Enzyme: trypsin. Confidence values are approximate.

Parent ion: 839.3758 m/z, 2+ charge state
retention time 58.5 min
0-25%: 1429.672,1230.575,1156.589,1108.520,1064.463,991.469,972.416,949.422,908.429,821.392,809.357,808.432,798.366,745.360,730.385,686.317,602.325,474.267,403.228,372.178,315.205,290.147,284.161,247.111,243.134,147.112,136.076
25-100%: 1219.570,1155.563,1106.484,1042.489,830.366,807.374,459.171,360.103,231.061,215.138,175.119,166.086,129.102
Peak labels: y1 = 175.12, b2 = 231.06, y2 = 290.15, b3 = 360.10, y3 = 403.23, b4 = 459.17, y4 = 474.27, y5 = 602.33, y6 = 730.39, prec-CH4SO^2+ = 807.37, prec-H2O^2+ = 830.37, y8 = 991.47, y9-CH4SO = 1042.49, y9 = 1106.48, y10 = 1219.57, y12-H2O = 1429.67
Sequence: DDEVIDNM[Oxidation]QQALDR
Posterior probability: 90%
Close rivals: none close
Modifications: oxidation on M8 | Elemental formula: C66H108N20O29S | Matched intensity: 57%